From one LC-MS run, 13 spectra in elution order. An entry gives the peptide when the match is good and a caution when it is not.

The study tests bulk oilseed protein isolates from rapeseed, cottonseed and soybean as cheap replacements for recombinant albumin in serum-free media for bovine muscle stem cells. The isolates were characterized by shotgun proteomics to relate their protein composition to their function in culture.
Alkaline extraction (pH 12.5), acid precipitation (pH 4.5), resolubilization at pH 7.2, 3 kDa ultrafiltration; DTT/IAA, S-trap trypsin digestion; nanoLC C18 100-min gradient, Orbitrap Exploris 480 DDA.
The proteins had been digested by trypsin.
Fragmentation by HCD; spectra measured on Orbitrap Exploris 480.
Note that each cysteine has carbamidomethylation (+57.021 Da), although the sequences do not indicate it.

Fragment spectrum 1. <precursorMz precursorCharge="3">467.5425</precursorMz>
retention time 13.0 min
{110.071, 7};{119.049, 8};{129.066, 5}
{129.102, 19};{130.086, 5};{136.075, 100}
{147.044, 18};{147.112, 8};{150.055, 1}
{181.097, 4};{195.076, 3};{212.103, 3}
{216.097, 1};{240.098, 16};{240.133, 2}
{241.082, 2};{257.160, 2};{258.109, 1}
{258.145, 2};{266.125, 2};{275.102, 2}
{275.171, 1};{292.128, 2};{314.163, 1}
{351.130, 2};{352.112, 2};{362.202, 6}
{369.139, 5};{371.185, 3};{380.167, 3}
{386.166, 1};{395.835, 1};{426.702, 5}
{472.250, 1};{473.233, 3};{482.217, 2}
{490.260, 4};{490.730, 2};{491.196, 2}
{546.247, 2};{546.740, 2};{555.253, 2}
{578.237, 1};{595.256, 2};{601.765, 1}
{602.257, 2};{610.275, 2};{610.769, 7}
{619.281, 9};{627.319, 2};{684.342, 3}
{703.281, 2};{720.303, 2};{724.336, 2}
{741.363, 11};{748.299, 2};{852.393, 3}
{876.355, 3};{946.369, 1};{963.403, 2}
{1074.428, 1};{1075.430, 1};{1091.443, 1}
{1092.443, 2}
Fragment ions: 110.07 is immonium H, 129.10 is y(1)-H2O, 130.09 is y(1)-NH3, 136.08 is immonium Y, 147.11 is y(1), 216.10 is internal-QS, 240.10 is internal-QE-H2O, 241.08 is internal-EQ[Ammonia-loss], 257.16 is y(2)-H2O, 258.11 is internal-QE, 258.15 is y(2)-NH3, 266.13 is internal-HQ, 275.10 is b(2)-NH3, 275.17 is y(2), 292.13 is b(2), 314.16 is y(5)++, 351.13 is internal-QEQ[Ammonia-loss]-H2O, 362.20 is y(3), 369.14 is internal-QEQ[Ammonia-loss], 371.19 is y(7)++, 380.17 is internal-GGHQ, 386.17 is internal-QQE, 426.70 is y(8)++, 472.25 is y(4)-H2O, 473.23 is y(4)-NH3, 482.22 is y(9)-H2O++, 490.26 is y(4), 546.25 is y(10)-H2O++, 546.74 is y(10)-NH3++, 555.25 is y(10)++, 610.28 is y(11)-H2O++, 610.77 is y(11)-NH3++, 619.28 is y(11)++, 627.32 is y(5), 684.34 is y(6), 724.34 is y(7)-NH3, 741.36 is y(7), 852.39 is y(8)
Putative IDs:
1. YQQEQ[Ammonia-loss]GGHQSQK 0.70
2. YQQ[Ammonia-loss]EQGGHQSQK 0.05
The site of the modification is ambiguous.
Precursor neutral mass: 1399.606 Da

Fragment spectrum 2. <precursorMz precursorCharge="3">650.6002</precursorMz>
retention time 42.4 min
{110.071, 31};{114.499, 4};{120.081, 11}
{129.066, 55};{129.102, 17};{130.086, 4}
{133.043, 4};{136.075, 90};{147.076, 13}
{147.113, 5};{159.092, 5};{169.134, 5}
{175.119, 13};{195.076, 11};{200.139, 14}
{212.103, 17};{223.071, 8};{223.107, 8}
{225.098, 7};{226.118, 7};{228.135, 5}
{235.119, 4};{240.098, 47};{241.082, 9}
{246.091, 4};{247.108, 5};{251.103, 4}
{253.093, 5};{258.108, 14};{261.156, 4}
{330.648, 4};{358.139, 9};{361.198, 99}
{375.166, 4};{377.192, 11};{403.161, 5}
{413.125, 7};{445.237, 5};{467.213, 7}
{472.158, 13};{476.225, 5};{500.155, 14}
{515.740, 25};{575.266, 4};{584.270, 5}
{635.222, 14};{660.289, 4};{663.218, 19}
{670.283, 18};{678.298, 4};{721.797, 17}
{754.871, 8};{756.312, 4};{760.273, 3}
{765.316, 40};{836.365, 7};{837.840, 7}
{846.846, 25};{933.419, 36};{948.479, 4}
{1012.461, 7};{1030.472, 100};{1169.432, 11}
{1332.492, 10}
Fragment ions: 110.07 is immonium H, 133.04 is immonium C(cam), 136.08 is immonium Y, 159.09 is immonium W, 175.12 is y(1), 223.11 is internal-YS-CO, 225.10 is internal-DH-CO, 235.12 is internal-HP, 240.10 is b(2)-H2O, 241.08 is b(2)-NH3, 251.10 is internal-YS, 253.09 is internal-DH, 258.11 is b(2), 330.65 is y(4)-H2O++, 361.20 is y(2), 403.16 is b(3)-H2O, 413.13 is internal-CDH, 467.21 is y(7)++, 476.23 is y(3), 500.16 is internal-SCDH, 515.74 is y(8)++, 575.27 is y(9)-H2O++, 584.27 is y(9)++, 660.29 is y(4)-H2O, 670.28 is internal-PPASW[Oxidation]D, 678.30 is y(4), 721.80 is y(11)++, 756.31 is y(12)-H2O++, 765.32 is y(12)++, 836.37 is y(6), 837.84 is y(13)-H2O++, 846.85 is y(13)++, 933.42 is y(7), 1012.46 is y(8)-H2O, 1030.47 is y(8)
Putative IDs:
1. EQYSCDHPPASW[Oxidation]DWR 0.75
Precursor neutral mass: 1948.779 Da

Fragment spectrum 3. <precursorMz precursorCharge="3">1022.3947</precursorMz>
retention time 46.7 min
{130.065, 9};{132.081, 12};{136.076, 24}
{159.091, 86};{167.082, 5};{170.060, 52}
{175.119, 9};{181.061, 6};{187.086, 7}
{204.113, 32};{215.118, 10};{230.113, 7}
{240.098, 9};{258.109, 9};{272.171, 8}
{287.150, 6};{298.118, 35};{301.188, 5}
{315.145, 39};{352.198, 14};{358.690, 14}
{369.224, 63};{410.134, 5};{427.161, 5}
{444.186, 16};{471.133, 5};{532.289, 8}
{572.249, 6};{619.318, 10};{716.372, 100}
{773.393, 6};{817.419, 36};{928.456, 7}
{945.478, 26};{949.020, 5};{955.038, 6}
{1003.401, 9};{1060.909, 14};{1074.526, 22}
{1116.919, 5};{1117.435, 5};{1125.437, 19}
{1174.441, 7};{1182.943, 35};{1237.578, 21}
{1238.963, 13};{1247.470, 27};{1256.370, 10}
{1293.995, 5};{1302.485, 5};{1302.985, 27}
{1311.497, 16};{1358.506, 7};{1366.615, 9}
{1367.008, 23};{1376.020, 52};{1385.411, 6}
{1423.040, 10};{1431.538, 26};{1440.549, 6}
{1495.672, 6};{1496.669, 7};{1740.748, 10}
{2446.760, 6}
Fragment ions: 136.08 is immonium Y, 159.09 is immonium W, 175.12 is y(1), 230.11 is internal-QT, 240.10 is internal-QE-H2O, 258.11 is internal-QE, 272.17 is y(2), 287.15 is a(2), 298.12 is b(2)-NH3, 315.15 is b(2), 352.20 is y(3)-NH3, 358.69 is y(6)++, 369.22 is y(3), 427.16 is b(3)-NH3, 444.19 is b(3), 532.29 is y(4), 572.25 is b(4), 619.32 is y(5), 716.37 is y(6), 817.42 is y(7), 928.46 is y(8)-NH3, 945.48 is y(8), 1003.40 is y(16)++, 1060.91 is y(17)++, 1074.53 is y(9), 1116.92 is y(18)-NH3++, 1125.44 is y(18)++, 1174.44 is y(19)-NH3++, 1182.94 is y(19)++, 1237.58 is y(10), 1238.96 is y(20)-NH3++, 1247.47 is y(20)++, 1302.49 is y(21)-H2O++, 1302.99 is y(21)-NH3++, 1311.50 is y(21)++, 1366.62 is y(11), 1367.01 is y(22)-H2O++, 1376.02 is y(22)++, 1431.54 is y(23)-NH3++, 1495.67 is y(12), 1496.67 is y(12) isotope
Putative IDs:
1. WQEQEDEDEDEDEEYEQTPSYPPR and a sodium ion in place of a proton (+21.982 Da), position not fixed by the fragments 0.90
From protein: Cupin type-1 domain-containing protein (GLYMA_13G123500, A0A0R0GMV1)
Precursor neutral mass: 3064.162 Da

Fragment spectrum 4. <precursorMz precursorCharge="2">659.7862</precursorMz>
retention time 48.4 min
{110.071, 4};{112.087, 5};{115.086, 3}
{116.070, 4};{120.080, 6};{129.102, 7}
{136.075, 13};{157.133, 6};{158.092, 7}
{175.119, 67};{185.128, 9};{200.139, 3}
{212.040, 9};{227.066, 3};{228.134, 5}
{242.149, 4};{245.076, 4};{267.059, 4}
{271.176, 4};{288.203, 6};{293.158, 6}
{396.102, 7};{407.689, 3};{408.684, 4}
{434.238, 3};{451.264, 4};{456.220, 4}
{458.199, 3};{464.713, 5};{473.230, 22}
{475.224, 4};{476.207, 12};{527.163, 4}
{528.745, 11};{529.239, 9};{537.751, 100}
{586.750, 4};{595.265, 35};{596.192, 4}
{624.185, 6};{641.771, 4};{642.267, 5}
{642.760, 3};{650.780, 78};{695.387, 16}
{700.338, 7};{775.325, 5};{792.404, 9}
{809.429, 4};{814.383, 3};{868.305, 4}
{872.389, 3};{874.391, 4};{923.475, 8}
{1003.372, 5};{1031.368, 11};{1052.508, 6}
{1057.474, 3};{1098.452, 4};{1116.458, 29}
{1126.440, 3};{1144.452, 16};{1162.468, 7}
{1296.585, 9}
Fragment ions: 112.09 is immonium R-NH3, 120.08 is immonium F, 136.08 is immonium Y, 158.09 is y(1)-NH3, 175.12 is y(1), 227.07 is internal-DE-H2O, 245.08 is internal-DE, 267.06 is b(2), 271.18 is y(2)-NH3, 288.20 is y(2), 396.10 is b(3), 434.24 is y(3)-NH3, 451.26 is y(3), 596.19 is a(5), 624.19 is b(5), 650.78 is precursor-H2O++, 695.39 is y(5), 792.40 is y(6)-NH3, 809.43 is y(6), 868.31 is b(7), 923.48 is y(7), 1003.37 is a(8), 1031.37 is b(8), 1052.51 is y(8), 1116.46 is a(9), 1126.44 is b(9)-H2O, 1144.45 is b(9)
Putative IDs:
1. EDENNPFYLR with a sodium ion in place of a proton (+21.982 Da); the site is not settled 0.90
Precursor neutral mass: 1317.558 Da

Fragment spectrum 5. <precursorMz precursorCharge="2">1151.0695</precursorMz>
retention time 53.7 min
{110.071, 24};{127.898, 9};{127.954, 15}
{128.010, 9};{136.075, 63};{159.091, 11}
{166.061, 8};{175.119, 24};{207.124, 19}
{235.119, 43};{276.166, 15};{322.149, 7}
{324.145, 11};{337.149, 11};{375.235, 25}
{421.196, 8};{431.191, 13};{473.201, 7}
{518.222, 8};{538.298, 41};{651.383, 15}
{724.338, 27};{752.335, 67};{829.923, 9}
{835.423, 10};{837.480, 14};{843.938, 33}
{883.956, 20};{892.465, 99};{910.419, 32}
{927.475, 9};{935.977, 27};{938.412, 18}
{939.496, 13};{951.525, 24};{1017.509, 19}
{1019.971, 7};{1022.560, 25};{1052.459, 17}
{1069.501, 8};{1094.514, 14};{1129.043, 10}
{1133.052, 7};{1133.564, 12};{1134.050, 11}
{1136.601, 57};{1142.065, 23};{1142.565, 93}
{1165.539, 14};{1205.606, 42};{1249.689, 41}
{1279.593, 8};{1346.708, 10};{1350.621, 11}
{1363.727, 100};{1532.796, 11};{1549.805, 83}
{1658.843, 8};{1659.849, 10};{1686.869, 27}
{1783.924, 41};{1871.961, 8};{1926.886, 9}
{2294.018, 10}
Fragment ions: 110.07 is immonium H, 136.08 is immonium Y, 159.09 is immonium W, 175.12 is y(1), 207.12 is internal-PH-CO, 235.12 is internal-PH, 276.17 is y(2), 322.15 is internal-SPH, 324.15 is internal-HW, 375.24 is y(3), 421.20 is internal-PHW, 431.19 is b(4), 518.22 is b(5), 538.30 is y(4), 651.38 is y(5), 724.34 is a(7), 752.34 is b(7), 835.42 is y(14)-NH3++, 837.48 is y(7), 843.94 is y(14)++, 883.96 is y(15)-NH3++, 892.47 is y(15)++, 910.42 is a(8), 927.48 is y(16)-NH3++, 935.98 is y(16)++, 938.41 is b(8), 951.53 is y(8), 1017.51 is y(17)++, 1022.56 is y(9), 1052.46 is b(9), 1136.60 is y(10), 1142.07 is precursor-H2O++, 1142.57 is precursor-NH3++, 1165.54 is b(10), 1249.69 is y(11), 1279.59 is b(11), 1346.71 is y(12)-NH3, 1350.62 is b(12), 1363.73 is y(12), 1532.80 is y(13)-NH3, 1549.81 is y(13), 1686.87 is y(14), 1783.92 is y(15)
Putative IDs:
1. N[Ammonia-loss]GIYSPHWNLNANSVIYVTR 0.70
Precursor neutral mass: 2300.124 Da

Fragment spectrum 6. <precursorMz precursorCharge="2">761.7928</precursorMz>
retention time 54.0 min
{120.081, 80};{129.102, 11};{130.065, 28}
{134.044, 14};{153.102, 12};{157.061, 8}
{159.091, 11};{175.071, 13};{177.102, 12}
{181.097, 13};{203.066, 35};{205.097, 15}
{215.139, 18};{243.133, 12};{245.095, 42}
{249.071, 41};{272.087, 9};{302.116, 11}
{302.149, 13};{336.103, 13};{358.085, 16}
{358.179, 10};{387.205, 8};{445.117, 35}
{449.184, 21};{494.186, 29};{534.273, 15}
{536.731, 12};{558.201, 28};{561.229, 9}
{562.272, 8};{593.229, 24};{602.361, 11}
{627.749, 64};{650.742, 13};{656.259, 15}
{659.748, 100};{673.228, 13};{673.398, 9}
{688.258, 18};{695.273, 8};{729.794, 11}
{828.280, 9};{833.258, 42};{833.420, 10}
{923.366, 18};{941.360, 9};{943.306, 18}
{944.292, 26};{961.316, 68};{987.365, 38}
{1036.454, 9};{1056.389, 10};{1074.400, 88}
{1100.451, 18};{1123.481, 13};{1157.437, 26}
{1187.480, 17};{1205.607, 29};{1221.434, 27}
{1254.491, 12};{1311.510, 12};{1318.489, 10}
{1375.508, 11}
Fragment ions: 120.08 is immonium F, 134.04 is y(1), 157.06 is internal-SS-H2O, 175.07 is internal-SS, 177.10 is a(2), 203.07 is internal-SD, 205.10 is b(2), 245.10 is internal-PM[Oxidation], 249.07 is y(2), 302.12 is internal-GPM[Oxidation], 302.15 is b(3), 336.10 is y(3), 358.18 is internal-PM[Oxidation]I, 449.18 is b(4), 534.27 is a(5), 562.27 is b(5), 673.23 is y(6), 729.79 is precursor-CH4SO++, 833.26 is y(7), 923.37 is b(8)-CH4SO, 943.31 is y(8)-H2O, 944.29 is y(8)-NH3, 961.32 is y(8), 987.37 is b(8), 1036.45 is b(9)-CH4SO, 1056.39 is y(9)-H2O, 1074.40 is y(9), 1100.45 is b(9), 1123.48 is b(10)-CH4SO, 1157.44 is y(10)-CH4SO, 1187.48 is b(10), 1221.43 is y(10), 1254.49 is y(11)-CH4SO, 1311.51 is y(12)-CH4SO, 1318.49 is y(11), 1375.51 is y(12)
Putative IDs:
1. FGPM[Oxidation]IQCDLSSDD plus a sodium ion in place of a proton (+21.982 Da), site not determined 0.90
Precursor neutral mass: 1521.571 Da

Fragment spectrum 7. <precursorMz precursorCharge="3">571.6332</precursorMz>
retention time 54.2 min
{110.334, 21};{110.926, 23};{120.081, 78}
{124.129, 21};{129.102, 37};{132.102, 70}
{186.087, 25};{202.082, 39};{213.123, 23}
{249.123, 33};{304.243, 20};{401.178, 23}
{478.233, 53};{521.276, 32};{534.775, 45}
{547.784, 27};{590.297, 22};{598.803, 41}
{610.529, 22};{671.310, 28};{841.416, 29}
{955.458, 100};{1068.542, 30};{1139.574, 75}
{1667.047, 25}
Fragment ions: 132.10 is y(1), 186.09 is internal-AN, 202.08 is internal-NS, 478.23 is b(9)++, 534.78 is b(10)++, 598.80 is b(12)++, 671.31 is b(6), 841.42 is b(8), 955.46 is b(9), 1068.54 is b(10), 1139.57 is b(11)
Putative IDs:
1. TNDRPSIGNLAGANSLL 0.90
Monoisotopic mass: 1711.8853 Da
Share of listed intensity explained: 57%
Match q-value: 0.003
Precursor neutral mass: 1711.878 Da

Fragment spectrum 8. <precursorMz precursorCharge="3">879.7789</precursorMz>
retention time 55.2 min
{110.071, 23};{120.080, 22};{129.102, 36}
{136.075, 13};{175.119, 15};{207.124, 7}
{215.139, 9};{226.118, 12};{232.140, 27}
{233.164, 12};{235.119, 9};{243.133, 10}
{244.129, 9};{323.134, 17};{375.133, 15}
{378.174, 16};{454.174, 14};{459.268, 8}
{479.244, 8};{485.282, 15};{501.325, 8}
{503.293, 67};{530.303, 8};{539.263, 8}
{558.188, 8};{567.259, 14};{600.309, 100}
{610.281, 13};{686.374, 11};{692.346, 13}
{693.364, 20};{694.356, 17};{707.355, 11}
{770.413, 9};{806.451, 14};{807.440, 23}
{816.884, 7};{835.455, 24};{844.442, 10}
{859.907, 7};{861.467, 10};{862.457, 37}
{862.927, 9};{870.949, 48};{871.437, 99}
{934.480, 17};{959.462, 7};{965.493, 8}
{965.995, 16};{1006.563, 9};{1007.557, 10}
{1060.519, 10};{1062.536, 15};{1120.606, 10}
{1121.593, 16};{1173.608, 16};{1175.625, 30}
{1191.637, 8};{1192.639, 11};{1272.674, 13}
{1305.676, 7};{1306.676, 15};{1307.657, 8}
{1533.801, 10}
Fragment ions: 110.07 is immonium H, 120.08 is immonium F, 136.08 is immonium Y, 175.12 is y(1), 226.12 is b(2)-NH3, 232.14 is y(2), 459.27 is y(4), 530.30 is y(5), 610.28 is b(10)++, 693.36 is y(6), 707.36 is b(6), 806.45 is y(7), 859.91 is b(15)++, 966.00 is y(17)++, 1006.56 is y(9), 1120.61 is y(10), 1191.64 is y(11), 1192.64 is y(11) isotope, 1305.68 is y(12), 1533.80 is y(14)
Putative IDs:
1. KNAM[Oxidation]FVPHYN[Deamidated]LNANSIIYALNGR 0.50
2. KNAM[Oxidation]FVPHYNLNAN[Deamidated]SIIYALNGR 0.30
3. KNAM[Oxidation]FVPHYNLN[Deamidated]ANSIIYALNGR 0.15
The site of the modification is ambiguous.
Precursor neutral mass: 2636.315 Da

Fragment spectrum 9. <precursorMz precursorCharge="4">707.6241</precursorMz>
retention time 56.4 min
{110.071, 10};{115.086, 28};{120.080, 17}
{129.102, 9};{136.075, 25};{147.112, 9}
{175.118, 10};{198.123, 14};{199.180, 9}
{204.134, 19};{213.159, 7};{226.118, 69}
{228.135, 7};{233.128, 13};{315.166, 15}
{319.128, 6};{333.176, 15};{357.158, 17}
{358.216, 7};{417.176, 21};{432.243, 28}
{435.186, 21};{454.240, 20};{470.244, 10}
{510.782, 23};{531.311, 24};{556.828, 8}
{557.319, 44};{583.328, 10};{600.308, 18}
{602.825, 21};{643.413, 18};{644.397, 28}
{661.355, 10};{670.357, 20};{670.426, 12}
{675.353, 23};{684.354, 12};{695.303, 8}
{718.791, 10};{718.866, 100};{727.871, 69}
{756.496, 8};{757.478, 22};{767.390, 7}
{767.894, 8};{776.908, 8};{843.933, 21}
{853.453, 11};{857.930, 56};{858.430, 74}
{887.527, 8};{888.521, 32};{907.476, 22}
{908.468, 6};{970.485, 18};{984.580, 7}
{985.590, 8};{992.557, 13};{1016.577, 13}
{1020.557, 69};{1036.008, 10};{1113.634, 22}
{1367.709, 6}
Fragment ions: 110.07 is immonium H, 129.10 is y(1)-H2O, 136.08 is immonium Y, 147.11 is y(1), 198.12 is internal-PQ-CO, 204.13 is y(2), 213.16 is internal-IV, 226.12 is internal-PQ, 228.14 is internal-LN, 315.17 is y(3)-H2O, 333.18 is y(3), 357.16 is internal-PQM, 358.22 is internal-MII, 432.24 is y(4), 435.19 is internal-PSYS, 454.24 is b(8)++, 470.24 is internal-PQMI, 510.78 is b(9)++, 531.31 is y(5), 557.32 is y(10)++, 583.33 is internal-PQMII, 600.31 is b(5), 602.83 is b(11)++, 644.40 is y(6), 675.35 is b(12)-H2O++, 684.35 is b(12)++, 695.30 is internal-PSYSPY, 718.87 is b(13)-H2O++, 727.87 is b(13)++, 757.48 is y(7), 767.39 is b(14)-H2O++, 767.89 is b(14)-H2O++ isotope, 857.93 is b(15)++, 858.43 is b(15)++ isotope, 888.52 is y(8), 907.48 is b(8), 970.49 is b(17)++, 992.56 is a(9), 1016.58 is y(9), 1020.56 is b(9), 1036.01 is b(18)++, 1113.63 is y(10), 1367.71 is b(12)
Putative IDs:
1. TLNRN[Deamidated]GLHLPSYSPYPQMIIVVQ[Deamidated]GK 0.85
2. TLN[Deamidated]RNGLHLPSYSPYPQMIIVVQ[Deamidated]GK 0.10
The site of the modification is ambiguous.
Monoisotopic mass: 2826.4738 Da
Share of listed intensity explained: 80%
From protein: Cupin type-1 domain-containing protein (GLYMA_13G123500, A0A0R0GMV1)
Precursor neutral mass: 2826.467 Da

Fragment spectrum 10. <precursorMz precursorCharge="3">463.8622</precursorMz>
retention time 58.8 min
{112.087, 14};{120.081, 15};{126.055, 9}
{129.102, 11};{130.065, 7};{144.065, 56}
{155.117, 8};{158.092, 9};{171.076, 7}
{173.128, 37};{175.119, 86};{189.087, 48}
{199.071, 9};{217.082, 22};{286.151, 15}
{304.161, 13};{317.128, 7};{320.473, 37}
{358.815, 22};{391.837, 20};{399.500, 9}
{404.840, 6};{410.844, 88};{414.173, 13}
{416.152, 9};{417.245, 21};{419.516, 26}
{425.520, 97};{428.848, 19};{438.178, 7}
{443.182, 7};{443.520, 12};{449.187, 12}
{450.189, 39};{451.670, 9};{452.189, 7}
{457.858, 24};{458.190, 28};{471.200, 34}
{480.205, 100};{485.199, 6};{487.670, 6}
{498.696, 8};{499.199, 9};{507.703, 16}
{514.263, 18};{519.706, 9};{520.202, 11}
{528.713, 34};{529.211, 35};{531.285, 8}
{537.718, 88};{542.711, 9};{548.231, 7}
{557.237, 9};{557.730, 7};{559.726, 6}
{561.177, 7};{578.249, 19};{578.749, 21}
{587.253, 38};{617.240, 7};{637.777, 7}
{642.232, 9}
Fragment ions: 112.09 is immonium R-NH3, 120.08 is immonium F, 158.09 is y(1)-NH3, 175.12 is y(1), 189.09 is a(2), 199.07 is b(2)-H2O, 217.08 is b(2), 286.15 is y(2)-H2O, 304.16 is y(2), 358.82 is y(8)+++, 391.84 is y(9)+++, 417.25 is y(3), 425.52 is y(10)+++, 457.86 is precursor-H2O+++, 458.19 is precursor-NH3+++, 514.26 is y(4)-NH3, 528.71 is y(8)-H2O++, 529.21 is y(8)-H2O++ isotope, 531.29 is y(4), 537.72 is y(8)++, 578.25 is y(9)-H2O++, 578.75 is y(9)-H2O++ isotope, 587.25 is y(9)++, 637.78 is y(10)++
Putative IDs:
1. DTVDGWFNIER plus a calcium ion in place of two protons (+37.947 Da), site not determined 0.90
Precursor neutral mass: 1388.565 Da

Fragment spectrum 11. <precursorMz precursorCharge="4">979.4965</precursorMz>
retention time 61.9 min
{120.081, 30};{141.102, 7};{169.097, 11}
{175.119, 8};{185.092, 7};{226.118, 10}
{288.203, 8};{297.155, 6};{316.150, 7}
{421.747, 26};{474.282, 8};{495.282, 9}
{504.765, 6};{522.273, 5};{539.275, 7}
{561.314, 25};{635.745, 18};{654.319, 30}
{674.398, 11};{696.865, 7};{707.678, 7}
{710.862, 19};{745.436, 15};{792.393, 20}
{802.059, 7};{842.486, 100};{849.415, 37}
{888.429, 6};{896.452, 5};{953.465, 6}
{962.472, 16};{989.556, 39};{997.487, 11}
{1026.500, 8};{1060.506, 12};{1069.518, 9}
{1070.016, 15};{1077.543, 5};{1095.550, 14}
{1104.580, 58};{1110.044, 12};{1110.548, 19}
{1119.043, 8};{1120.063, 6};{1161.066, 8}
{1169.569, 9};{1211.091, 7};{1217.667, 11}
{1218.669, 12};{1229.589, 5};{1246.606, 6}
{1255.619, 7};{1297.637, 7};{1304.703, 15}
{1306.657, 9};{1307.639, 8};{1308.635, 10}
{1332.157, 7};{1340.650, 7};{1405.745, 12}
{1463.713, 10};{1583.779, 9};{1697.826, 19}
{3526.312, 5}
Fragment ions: 120.08 is immonium F, 141.10 is internal-PA-CO, 169.10 is internal-PA, 175.12 is y(1), 185.09 is internal-SP, 226.12 is internal-PQ, 288.20 is y(2), 297.16 is internal-PQA, 316.15 is internal-SLD, 421.75 is y(7)++, 474.28 is y(3), 495.28 is y(8)++, 504.77 is b(9)++, 522.27 is b(4), 539.28 is b(10)-H2O++, 561.31 is y(4), 654.32 is b(12)++, 674.40 is y(5), 710.86 is b(13)++, 745.44 is y(6), 792.39 is b(14)++, 842.49 is y(7), 849.42 is b(15)++, 953.47 is b(17)-NH3++, 989.56 is y(8), 997.49 is b(18)++, 1060.51 is b(20)-H2O++, 1069.52 is b(20)++, 1070.02 is b(20)++ isotope, 1077.54 is b(10)-H2O, 1095.55 is b(10), 1104.58 is y(9), 1110.04 is b(21)-H2O++, 1110.55 is b(21)-H2O++ isotope, 1119.04 is b(21)++, 1161.07 is b(22)-NH3++, 1169.57 is b(22)++, 1211.09 is b(23)-H2O++, 1217.67 is y(10), 1218.67 is y(10) isotope, 1246.61 is b(24)-H2O++, 1255.62 is b(24)++, 1297.64 is b(25)-NH3++, 1304.70 is y(11), 1307.64 is b(12), 1308.64 is b(12) isotope, 1340.65 is b(26)-H2O++, 1405.75 is y(12), 1463.71 is b(28)++, 1583.78 is b(14), 1697.83 is b(15)
Putative IDs:
1. LRHN[Deamidated]IGQTSSPDIYNPQAGSVTTATSLDFPALSWLR 0.90
Monoisotopic mass: 3913.9599 Da
Share of listed intensity explained: 88%
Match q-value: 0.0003
From protein: Glycinin G1 (GY1, P04776)
Precursor neutral mass: 3913.957 Da

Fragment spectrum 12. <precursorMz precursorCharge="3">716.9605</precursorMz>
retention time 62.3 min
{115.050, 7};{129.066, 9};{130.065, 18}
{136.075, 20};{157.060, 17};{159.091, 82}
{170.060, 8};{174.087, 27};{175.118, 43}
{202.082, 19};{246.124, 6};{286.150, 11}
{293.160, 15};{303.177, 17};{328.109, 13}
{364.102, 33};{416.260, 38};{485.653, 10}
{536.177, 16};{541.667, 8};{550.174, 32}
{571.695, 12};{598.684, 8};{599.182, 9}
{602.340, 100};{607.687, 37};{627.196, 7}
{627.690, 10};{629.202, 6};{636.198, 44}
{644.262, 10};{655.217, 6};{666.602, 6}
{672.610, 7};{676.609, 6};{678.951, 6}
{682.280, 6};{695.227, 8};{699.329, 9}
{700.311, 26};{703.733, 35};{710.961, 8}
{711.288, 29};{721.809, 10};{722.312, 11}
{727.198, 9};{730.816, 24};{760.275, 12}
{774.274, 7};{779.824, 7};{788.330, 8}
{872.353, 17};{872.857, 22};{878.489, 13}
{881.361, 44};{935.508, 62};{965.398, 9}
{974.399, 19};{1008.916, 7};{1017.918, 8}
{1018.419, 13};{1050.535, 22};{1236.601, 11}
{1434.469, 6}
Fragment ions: 136.08 is immonium Y, 159.09 is immonium W, 174.09 is a(2), 175.12 is y(1), 202.08 is b(2), 286.15 is y(2)-NH3, 293.16 is y(4)-NH3++, 303.18 is y(2), 416.26 is y(3), 602.34 is y(4), 678.95 is y(16)+++, 710.96 is precursor-H2O+++, 711.29 is precursor-NH3+++, 727.20 is b(6), 788.33 is y(12)++, 872.35 is y(14)-H2O++, 872.86 is y(14)-H2O++ isotope, 878.49 is y(6), 881.36 is y(14)++, 935.51 is y(7), 965.40 is y(15)-H2O++, 974.40 is y(15)++, 1008.92 is y(16)-H2O++, 1017.92 is y(16)++, 1018.42 is y(16)++ isotope, 1050.54 is y(8), 1236.60 is y(10)
Putative IDs:
1. NSWGEDWGEDGYIWIQR with a calcium ion in place of two protons (+37.947 Da) (unlocalised) 0.90
From protein: Maturing seed protein (P34, O64458)
Precursor neutral mass: 2147.860 Da

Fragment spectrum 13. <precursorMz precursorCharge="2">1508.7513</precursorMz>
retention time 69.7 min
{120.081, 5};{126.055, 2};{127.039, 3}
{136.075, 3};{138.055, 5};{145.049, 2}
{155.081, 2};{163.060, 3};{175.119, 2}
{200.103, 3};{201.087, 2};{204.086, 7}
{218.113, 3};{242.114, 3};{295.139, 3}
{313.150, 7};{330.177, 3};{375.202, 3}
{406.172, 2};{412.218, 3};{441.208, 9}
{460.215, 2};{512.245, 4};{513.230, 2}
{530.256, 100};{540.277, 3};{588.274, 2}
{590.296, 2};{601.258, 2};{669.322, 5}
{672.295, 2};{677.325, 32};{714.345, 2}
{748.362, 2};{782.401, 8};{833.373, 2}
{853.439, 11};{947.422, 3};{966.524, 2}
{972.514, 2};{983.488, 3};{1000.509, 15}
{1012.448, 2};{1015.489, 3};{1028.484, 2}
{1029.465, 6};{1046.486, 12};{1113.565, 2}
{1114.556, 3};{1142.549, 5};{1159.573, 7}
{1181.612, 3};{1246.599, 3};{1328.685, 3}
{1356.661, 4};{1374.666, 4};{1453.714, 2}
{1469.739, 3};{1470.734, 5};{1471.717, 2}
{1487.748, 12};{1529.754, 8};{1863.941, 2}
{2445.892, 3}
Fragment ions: 120.08 is immonium F, 155.08 is internal-PG, 200.10 is y(2)-H2O, 201.09 is y(2)-NH3, 218.11 is y(2), 242.11 is internal-PGS, 295.14 is internal-PSQ-H2O, 313.15 is internal-PSQ, 375.20 is b(3), 412.22 is internal-PSQV, 441.21 is internal-PGSAQ, 512.25 is y(6)-H2O, 513.23 is y(6)-NH3, 530.26 is y(6), 540.28 is internal-PSQVQ, 590.30 is b(6), 669.32 is internal-PSQVQE, 677.33 is y(7), 748.36 is y(8), 833.37 is b(8), 947.42 is b(9), 1028.48 is b(10)-H2O, 1029.47 is b(10)-NH3, 1046.49 is b(10), 1142.55 is b(11)-NH3, 1159.57 is b(11), 1246.60 is b(12), 1356.66 is b(13)-H2O, 1374.67 is b(13), 1469.74 is b(14)-H2O, 1470.73 is b(14)-NH3, 1487.75 is b(14), 1529.75 is y(15)
Putative IDs:
1. NFLAGSQDNVISQIPSQVQELAFPGSAQA 0.90
Monoisotopic mass: 3015.4938 Da
Share of listed intensity explained: 71%
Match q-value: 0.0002
Precursor neutral mass: 3015.488 Da